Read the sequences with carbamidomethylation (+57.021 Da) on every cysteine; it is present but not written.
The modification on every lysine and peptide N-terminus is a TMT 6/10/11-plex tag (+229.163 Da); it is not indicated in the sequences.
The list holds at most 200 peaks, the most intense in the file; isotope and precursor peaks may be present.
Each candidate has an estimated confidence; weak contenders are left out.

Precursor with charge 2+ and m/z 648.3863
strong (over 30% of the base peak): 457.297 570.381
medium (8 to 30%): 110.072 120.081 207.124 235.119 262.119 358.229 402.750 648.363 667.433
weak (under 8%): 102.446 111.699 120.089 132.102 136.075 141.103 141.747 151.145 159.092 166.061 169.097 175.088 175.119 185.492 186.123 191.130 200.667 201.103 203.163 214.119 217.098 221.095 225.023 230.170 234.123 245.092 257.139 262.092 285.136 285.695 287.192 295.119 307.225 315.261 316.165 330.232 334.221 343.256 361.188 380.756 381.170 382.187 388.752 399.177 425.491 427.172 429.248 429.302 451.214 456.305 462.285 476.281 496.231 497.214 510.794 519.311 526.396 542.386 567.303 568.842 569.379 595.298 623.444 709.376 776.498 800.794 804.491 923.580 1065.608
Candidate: GAVLPHFNVL [very high]
Elemental formula: C59[13C]4H99N14[15N]O14 | Error: -1.5 ppm | Matched intensity: 83% | Bond coverage: 9 of 9 | Source protein: Protein VAC14 homolog (VAC14, Q08AM6) | Position in protein: 126-135 | Measured neutral mass: 1294.758 Da | Specificity: one end was not made by the enzyme | Residues whose order the peaks leave open: none
Annotation:
- H immonium, 110.072
- F immonium, 120.081
- y1, 132.102
- NV-CO internal, 186.123
- PH-CO internal, 207.124
- NV internal, 214.119
- tag ion, 230.170
- FN-CO internal, 234.123
- PH internal, 235.119
- HF-CO internal, 257.139
- FN internal, 262.119
- HF internal, 285.136
- b1, 287.192
- a2, 330.232
- b2, 358.229
- FNV internal, 361.188
- PHF internal, 382.187
- HFN internal, 399.177
- b6++, 402.750
- a3, 429.302
- b3, 457.297
- b7++, 476.281
- PHFN internal, 496.231
- a4, 542.386
- b4, 570.381
- PHFNV internal, 595.298
- b5, 667.433
- a6, 776.498
- b6, 804.491
- b8, 1065.608

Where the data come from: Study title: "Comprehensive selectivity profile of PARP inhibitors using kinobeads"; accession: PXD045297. Sample source (organism): Homo sapiens. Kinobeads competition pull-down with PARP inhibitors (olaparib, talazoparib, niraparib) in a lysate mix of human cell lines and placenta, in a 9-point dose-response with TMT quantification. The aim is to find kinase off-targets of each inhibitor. Lysate mix (HEK293, K-562, placenta, HepG2) incubated with kinobeads and inhibitor dose series (30 uM start, 5-fold dilution); TMT labelled, no offline fractionation, Orbitrap LC-MS/MS. Sample details: material: lysate mix of HEK293, K-562, HepG2 cells and placenta; method: kinobeads pull-down, TMT labelled. Protease: trypsin.